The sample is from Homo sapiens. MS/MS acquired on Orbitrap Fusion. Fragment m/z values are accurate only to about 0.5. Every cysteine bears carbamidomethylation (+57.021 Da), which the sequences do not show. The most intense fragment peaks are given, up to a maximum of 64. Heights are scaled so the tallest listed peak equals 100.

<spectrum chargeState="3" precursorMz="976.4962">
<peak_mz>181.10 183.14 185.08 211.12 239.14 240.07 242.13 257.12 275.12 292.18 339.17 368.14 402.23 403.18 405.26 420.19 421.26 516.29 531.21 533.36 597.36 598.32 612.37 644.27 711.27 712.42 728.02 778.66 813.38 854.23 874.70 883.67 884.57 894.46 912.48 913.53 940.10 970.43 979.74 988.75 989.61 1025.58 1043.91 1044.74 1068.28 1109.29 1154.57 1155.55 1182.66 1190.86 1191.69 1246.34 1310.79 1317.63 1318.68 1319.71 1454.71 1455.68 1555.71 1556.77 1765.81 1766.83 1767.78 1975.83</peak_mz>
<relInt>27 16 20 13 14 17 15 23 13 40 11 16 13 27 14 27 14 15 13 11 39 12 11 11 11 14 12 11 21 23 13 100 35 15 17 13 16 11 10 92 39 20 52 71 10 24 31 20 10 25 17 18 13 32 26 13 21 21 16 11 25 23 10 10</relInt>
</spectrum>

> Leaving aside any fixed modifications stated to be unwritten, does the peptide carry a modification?
Yes: a heavy SILAC label on R24.

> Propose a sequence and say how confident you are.
1. YQQQYLQPLPLTHYELVTDAFGHR[+10.0083] - 0.99

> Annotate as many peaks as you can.
- 185.08: y1
- 597.36: y5
- 712.42: y6
- 813.38: y7
- 912.48: y8
- 1025.58: y9
- 1154.57: y10
- 1317.63: y11
- 1454.71: y12
- 728.02: y12 2+
- 1555.71: y13
- 778.66: y13 2+
- 1765.81: y15
- 883.67: y15 2+
- 940.10: y16 2+
- 988.75: y17 2+
- 1109.29: y19 2+
- 1190.86: y20 2+
- 292.18: b2
- 420.19: b3
- 711.27: b5
- 894.46: y8-H2O
- 979.74: y17-H2O 2+
- 275.12: b2-NH3
- 402.23: b3-H2O
- 403.18: b3-NH3
- 531.21: b4-NH3
- 598.32: y5 13C
- 1155.55: y10 13C
- 1455.68: y12 13C
- 1556.77: y13 13C
- 1766.83: y15 13C

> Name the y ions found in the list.
y1, y5, y6, y7, y8, y9, y10, y11, y12, y13, y15, y16, y17, y19 and y20.